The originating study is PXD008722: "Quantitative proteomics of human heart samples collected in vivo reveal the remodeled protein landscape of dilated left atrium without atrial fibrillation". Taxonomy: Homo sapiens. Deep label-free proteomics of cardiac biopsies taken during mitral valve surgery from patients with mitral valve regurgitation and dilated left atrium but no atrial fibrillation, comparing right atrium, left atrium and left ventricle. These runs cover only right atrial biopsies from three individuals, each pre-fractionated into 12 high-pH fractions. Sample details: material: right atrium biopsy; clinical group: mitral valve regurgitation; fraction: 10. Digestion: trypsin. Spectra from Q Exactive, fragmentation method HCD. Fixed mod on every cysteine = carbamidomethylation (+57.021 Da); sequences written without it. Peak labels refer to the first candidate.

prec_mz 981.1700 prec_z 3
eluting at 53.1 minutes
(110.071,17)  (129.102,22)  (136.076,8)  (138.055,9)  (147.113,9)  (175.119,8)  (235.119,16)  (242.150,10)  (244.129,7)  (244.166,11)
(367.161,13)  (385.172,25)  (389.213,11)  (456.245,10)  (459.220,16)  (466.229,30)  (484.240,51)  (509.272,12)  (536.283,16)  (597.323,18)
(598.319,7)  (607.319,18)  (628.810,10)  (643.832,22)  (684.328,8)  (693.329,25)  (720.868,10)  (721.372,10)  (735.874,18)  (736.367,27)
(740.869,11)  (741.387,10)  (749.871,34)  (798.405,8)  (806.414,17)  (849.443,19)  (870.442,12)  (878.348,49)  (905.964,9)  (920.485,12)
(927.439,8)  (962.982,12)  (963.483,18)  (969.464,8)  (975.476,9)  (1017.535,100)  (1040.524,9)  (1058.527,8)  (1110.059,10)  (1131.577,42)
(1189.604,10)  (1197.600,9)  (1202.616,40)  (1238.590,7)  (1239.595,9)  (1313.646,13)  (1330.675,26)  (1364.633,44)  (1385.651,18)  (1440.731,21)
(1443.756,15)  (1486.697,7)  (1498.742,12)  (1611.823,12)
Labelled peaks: 129.102 y(1)-H2O, 147.113 y(1), 242.150 internal IQ, 244.129 b(2), 389.213 y(4), 459.220 b(4), 509.272 y(10)^2+, 536.283 y(5), 607.319 y(6), 628.810 b(12)^2+, 684.328 b(13)-H2O^2+, 693.329 b(13)^2+, 736.367 y(7), 740.869 b(14)-H2O^2+, 741.387 b(7), 749.871 b(14)^2+, 798.405 b(8), 806.414 b(15)^2+, 849.443 y(8), 870.442 b(16)^2+, 905.964 b(17)^2+, 920.485 y(9), 962.982 b(18)^2+, 963.483 b(18)^2+ isotope, 1017.535 y(10), 1131.577 y(11), 1202.616 y(12), 1238.590 b(12)-H2O, 1239.595 b(12)-H2O isotope, 1313.646 y(13)-NH3, 1330.675 y(13), 1385.651 b(13), 1443.756 y(14), 1498.742 b(14), 1611.823 b(15)
Best candidate: KDQSPGKGTLEDQ[Deamidated]IIQANPALEAFGNAK (confidence 98%)
Modifications: deamidation on Q13 | Formula: C127H205N35O45 | Calculated monoisotopic mass: 2940.4829 Da | Share of listed intensity explained: 58% | Backbone bonds with an ion: 18 of 27 | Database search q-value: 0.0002 | Source protein: Myosin-7 (MYH7, P12883) | Species: Homo sapiens | Neutral mass: 2940.488 Da | Residues the ladder does not order: K1-D2, Q3-S4, P5-K7, T9-D12, G25-A27